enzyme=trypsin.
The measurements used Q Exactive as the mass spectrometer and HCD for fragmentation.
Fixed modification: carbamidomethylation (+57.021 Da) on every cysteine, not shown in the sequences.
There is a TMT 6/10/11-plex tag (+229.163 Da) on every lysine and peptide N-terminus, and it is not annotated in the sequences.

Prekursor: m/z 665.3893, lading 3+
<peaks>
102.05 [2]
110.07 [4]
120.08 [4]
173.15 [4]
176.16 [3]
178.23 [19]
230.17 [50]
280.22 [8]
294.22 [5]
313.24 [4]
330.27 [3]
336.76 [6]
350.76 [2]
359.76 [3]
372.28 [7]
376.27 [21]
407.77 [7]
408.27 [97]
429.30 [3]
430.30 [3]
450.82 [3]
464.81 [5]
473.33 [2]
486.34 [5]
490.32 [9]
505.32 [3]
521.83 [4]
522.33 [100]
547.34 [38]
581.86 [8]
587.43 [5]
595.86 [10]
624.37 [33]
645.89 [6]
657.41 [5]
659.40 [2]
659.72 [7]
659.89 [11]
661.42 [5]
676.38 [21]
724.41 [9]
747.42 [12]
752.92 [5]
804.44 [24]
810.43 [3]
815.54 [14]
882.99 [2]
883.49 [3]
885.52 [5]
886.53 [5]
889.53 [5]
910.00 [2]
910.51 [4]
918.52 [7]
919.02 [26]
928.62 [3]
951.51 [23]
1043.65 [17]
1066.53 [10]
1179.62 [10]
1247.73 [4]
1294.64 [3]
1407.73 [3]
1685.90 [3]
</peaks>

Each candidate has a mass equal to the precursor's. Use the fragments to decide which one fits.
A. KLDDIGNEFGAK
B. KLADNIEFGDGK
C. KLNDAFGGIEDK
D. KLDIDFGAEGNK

Pick D, KLDIDFGAEGNK.

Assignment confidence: very high, 99%
Ions assigned: 522.33: b_5²⁺ | 408.27: b_3²⁺ | 230.17: tag ion | 547.34: y_3 | 624.37: b_7²⁺ | 804.44: y_6 | 951.51: y_7 | 376.27: y_1 | 676.38: y_4 | 1043.65: b_5 | 815.54: b_3 | 747.42: y_5 | 659.89: b_8²⁺ | 1179.62: y_9 | 1066.53: y_8 | 595.86: b_6²⁺ | 724.41: b_9²⁺ | 490.32: y_2 | 659.72: parent-NH3³⁺ | 294.22: b_1²⁺ | 464.81: b_4²⁺ | 587.43: b_1 | 752.92: b_10²⁺ | 1247.73: b_7 | 120.08: Imm-F | 1407.73: y_11 | 1294.64: y_10 | 928.62: b_4 | 102.05: Imm-E | 350.76: b_2²⁺